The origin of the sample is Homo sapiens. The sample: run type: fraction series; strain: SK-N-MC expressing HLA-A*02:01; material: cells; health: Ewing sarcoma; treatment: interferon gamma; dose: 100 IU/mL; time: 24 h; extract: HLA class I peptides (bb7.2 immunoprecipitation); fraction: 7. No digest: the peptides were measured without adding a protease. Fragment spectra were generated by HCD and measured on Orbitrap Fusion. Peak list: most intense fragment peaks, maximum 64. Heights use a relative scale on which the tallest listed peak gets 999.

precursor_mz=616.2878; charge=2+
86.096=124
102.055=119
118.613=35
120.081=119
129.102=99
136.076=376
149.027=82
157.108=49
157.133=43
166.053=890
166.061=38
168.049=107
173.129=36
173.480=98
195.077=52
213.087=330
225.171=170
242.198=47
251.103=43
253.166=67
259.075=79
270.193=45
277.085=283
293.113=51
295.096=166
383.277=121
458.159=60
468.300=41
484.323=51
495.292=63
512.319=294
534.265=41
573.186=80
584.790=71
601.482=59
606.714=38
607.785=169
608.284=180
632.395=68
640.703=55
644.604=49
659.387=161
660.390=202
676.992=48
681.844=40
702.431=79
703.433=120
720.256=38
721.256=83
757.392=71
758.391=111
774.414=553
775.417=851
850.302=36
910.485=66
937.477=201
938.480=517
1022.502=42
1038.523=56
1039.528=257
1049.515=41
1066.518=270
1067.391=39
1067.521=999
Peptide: RILEFDYEM[Oxidation]
Confidence: secure
Molecular formula: C55H82N12O18S | Calculated mass: 1230.5591 Da | Explained intensity: 44% | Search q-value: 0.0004 | Residues the ladder does not order: R1-I2
Peak assignments: 166.053 (y1) | 295.096 (y2) | 458.159 (y3) | 573.186 (y4) | 720.256 (y5) | 270.193 (b2) | 383.277 (b3) | 512.319 (b4) | 659.387 (b5) | 774.414 (b6) | 937.477 (b7) | 1066.518 (b8) | 277.085 (y2-18) | 253.166 (b2-17) | 495.292 (b4-17) | 757.392 (b6-17) | 242.198 (a2) | 484.323 (a4) | 1038.523 (a8) | 293.113 (int(YE)) | 86.096 (immonium L/I) | 102.055 (immonium E) | 120.081 (immonium F) | 136.076 (immonium Y)